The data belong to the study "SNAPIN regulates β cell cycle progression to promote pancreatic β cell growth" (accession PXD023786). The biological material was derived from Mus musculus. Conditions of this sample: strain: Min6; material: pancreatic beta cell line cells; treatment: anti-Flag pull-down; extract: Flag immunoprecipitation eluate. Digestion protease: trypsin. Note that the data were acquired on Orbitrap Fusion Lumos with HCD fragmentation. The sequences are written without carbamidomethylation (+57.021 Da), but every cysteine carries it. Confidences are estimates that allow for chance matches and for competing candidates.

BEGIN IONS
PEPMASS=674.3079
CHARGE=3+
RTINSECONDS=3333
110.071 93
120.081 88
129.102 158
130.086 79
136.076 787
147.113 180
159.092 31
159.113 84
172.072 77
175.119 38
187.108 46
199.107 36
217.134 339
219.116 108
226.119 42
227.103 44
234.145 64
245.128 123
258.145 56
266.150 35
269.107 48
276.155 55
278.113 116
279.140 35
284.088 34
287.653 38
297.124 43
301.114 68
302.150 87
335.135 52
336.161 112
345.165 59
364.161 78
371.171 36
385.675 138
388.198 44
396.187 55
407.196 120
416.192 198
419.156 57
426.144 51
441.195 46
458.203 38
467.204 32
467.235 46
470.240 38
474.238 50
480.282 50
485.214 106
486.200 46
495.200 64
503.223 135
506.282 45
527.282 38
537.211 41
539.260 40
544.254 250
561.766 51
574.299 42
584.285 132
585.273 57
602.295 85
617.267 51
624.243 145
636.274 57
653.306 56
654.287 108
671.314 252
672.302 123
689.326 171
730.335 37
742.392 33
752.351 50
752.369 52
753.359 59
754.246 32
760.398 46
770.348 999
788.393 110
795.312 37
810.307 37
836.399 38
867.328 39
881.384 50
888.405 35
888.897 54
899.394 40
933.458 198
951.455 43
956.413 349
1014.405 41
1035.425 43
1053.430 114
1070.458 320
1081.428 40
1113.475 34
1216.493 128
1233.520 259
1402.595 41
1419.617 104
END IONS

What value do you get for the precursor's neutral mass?
2019.902 Da, calculated as (m/z − 1.00728) × 3.

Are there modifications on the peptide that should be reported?
No modification to report.

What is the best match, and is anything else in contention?
PFGNSVSVYNGEPEHMEK [99%]

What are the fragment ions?
147.11,y1
276.16,y2
407.20,y3
544.25,y4
770.35,y6
385.68,y6(2+)
899.39,y7
956.41,y8
1070.46,y9
1233.52,y10
617.27,y10(2+)
1419.62,y12
888.90,y16(2+)
245.13,b2
302.15,b3
416.19,b4
503.22,b5
602.30,b6
689.33,b7
788.39,b8
951.46,b9
129.10,y1-H2O
130.09,y1-NH3
258.15,y2-H2O
881.38,y7-H2O
441.20,y7-H2O(2+)
1053.43,y9-NH3
1216.49,y10-NH3
1402.60,y12-NH3
485.21,b5-H2O
486.20,b5-NH3
584.29,b6-H2O
671.31,b7-H2O
672.30,b7-NH3
217.13,a2
388.20,a4
574.30,a6
760.40,a8
159.11,internal-SV-CO
172.07,internal-GN
187.11,internal-SV
199.11,internal-EP-CO
227.10,internal-EP
269.11,internal-HM
278.11,internal-YN
301.11,internal-NGE
335.14,internal-YNG
364.16,internal-PEH
495.20,internal-PEHM
624.24,internal-PEHME
110.07,immonium H
120.08,immonium F
136.08,immonium Y